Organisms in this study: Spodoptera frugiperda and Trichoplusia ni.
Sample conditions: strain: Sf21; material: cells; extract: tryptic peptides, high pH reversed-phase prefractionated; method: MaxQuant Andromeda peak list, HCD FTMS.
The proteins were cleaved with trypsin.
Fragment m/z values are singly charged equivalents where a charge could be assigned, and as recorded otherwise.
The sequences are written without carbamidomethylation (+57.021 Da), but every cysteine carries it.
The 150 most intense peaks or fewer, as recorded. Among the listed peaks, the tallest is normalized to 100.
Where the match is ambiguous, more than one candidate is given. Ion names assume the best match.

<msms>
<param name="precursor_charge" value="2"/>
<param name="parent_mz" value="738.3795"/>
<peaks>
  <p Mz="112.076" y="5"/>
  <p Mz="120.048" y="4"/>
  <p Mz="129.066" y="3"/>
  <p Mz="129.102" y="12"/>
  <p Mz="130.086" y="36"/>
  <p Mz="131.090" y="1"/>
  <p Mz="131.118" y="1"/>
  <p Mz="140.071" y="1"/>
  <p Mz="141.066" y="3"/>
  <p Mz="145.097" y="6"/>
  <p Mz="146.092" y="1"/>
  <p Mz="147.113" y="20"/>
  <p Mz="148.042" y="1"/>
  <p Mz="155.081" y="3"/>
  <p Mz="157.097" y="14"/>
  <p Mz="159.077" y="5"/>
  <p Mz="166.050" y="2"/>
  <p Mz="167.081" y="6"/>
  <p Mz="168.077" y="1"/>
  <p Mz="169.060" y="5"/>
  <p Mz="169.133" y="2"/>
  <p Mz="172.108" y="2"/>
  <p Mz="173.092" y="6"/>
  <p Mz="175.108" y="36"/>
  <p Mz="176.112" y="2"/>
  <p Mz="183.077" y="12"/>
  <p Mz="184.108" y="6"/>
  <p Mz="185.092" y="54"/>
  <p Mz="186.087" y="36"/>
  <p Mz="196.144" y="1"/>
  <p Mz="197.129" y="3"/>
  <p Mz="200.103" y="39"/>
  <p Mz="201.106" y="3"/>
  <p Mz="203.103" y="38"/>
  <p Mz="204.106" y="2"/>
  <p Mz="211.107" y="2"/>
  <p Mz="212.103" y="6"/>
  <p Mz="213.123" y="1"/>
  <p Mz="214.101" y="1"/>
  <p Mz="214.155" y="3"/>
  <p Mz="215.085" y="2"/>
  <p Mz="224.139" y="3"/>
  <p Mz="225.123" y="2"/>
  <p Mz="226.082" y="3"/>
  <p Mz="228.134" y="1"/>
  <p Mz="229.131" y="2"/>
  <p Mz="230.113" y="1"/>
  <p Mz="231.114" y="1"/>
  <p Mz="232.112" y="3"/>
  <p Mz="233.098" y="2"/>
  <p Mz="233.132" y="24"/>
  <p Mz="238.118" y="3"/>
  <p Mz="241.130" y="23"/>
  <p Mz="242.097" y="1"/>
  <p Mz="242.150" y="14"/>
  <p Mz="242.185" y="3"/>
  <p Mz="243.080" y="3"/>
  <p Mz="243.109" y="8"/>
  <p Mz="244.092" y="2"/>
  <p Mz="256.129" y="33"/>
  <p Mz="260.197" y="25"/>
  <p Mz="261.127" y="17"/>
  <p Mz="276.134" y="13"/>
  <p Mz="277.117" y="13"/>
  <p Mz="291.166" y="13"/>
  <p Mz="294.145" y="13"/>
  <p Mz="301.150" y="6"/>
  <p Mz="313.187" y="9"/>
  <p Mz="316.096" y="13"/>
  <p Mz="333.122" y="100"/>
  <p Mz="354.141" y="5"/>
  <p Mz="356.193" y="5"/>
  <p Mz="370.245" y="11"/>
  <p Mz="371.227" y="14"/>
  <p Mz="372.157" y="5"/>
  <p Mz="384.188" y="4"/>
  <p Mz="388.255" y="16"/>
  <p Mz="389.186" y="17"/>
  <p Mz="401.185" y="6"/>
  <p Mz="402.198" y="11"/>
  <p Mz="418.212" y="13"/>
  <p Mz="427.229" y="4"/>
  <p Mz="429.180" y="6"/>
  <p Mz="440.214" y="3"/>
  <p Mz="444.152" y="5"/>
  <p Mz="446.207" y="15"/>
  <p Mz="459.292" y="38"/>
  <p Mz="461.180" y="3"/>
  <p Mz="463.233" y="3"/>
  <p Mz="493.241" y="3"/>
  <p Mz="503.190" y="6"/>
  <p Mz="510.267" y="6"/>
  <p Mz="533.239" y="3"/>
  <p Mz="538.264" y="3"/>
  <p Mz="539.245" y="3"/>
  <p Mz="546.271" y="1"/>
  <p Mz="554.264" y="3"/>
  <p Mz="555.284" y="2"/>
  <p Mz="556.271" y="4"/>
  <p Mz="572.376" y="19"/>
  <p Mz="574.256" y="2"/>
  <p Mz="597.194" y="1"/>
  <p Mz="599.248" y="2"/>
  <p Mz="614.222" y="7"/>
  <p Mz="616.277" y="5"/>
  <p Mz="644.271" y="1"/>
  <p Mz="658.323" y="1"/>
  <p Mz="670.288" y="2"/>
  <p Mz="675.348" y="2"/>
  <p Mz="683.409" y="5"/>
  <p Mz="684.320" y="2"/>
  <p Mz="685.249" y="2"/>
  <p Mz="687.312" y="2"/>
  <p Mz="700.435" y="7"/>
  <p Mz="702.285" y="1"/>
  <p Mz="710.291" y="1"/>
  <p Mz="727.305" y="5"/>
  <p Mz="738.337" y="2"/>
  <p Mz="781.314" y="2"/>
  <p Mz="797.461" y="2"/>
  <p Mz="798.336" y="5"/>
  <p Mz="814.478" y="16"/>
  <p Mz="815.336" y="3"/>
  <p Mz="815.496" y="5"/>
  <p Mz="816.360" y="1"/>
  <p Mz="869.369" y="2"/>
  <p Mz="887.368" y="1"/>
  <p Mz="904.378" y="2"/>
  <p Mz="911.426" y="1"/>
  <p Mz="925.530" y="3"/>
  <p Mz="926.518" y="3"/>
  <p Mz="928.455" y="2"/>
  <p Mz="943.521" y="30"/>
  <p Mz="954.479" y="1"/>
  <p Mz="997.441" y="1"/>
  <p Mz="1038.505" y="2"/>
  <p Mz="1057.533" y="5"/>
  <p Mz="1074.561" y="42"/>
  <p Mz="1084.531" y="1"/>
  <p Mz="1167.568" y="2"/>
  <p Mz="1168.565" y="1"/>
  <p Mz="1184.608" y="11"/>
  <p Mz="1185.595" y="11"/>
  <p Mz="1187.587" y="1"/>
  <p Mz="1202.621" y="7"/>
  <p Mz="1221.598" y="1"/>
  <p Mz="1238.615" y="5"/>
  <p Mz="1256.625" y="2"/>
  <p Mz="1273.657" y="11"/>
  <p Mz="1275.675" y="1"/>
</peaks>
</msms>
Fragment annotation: y1 +K = 147.11; y2 +L = 260.20; y3 +Q = 388.26; y4 +A = 459.29; y5 +L = 572.38; y6 +Q = 700.44; y7 +N = 814.48; y8 +E = 943.52; y9 +M = 1074.56; y10 +Q = 1202.62; y11 +A = 1273.66; b2 +TT = 203.10; b4 +AQ = 402.20; b5 +M = 533.24; b8 +ENQ = 904.38; y1-H2O = 129.10; y1-NH3 = 130.09; y2-H2O = 242.19; y3-H2O = 370.25; y3-NH3 = 371.23; y6-NH3 = 683.41; y9-NH3 = 1057.53; y10-H2O = 1184.61; y10-NH3 = 1185.60; y11-NH3 = 1256.63; b2-H2O = 185.09; b3-H2O = 256.13; b4-H2O = 384.19; b6-H2O = 644.27; a2 = 175.11; int TA-CO = 145.10; int TA-H2O = 155.08; int AQ-CO = 172.11; int TA = 173.09; int AQ = 200.10; int QL-CO = 214.16; int EN-H2O = 226.08; int QL = 242.15; int NQ = 243.11; int EN = 244.09; int TAQ = 301.15; int QLA = 313.19; int NQL = 356.19; int NQLA = 427.23; int QMEN = 503.19; y1-NH3 isotope = 131.09; a2 isotope = 176.11; int AQ isotope = 201.11; b2 isotope = 204.11
Match: TTAQMENQLAQLK
Confidence: 99%
Error: -0.4 ppm | Intensity explained: 54% | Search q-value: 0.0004 | Residues the ladder does not order: none